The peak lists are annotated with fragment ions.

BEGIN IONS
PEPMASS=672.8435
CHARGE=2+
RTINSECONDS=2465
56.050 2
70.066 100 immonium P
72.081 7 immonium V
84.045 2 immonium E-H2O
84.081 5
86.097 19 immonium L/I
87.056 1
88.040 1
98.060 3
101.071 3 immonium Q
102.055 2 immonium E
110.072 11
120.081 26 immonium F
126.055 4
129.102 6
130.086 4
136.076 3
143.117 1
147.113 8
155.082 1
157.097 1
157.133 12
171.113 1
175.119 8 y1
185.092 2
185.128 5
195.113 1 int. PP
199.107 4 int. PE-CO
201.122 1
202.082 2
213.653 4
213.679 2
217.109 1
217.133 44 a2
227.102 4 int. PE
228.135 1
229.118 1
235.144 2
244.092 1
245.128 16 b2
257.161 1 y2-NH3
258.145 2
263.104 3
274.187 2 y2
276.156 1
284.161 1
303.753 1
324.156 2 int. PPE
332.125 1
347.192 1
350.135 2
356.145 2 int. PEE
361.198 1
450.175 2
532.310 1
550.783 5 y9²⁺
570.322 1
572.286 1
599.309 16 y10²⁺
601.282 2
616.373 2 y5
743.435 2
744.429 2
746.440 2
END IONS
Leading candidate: FPPEEEQTIVR, probability 99%
PTMs: none
Monoisotopic mass: 1343.6721 Da
Share of listed intensity explained: 70%
Cleavages seen: 5 of 10
Source protein: DNA ligase (ligA, A0ABM9MZ02)
Protein's organism: Fructobacillus tropaeoli
Measured neutral mass: 1343.672 Da

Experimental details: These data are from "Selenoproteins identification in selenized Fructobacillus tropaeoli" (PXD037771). Biological source: Fructobacillus tropaeoli. Sample details: strain: CRL 2034; material: cell-free extract; medium: MRSf; time: 24 h growth; extract: size-exclusion chromatography selenium peak fraction, trypsin digest. The proteins were cleaved with trypsin. The instrument in this experiment was Q Exactive HF; ions were fragmented by HCD.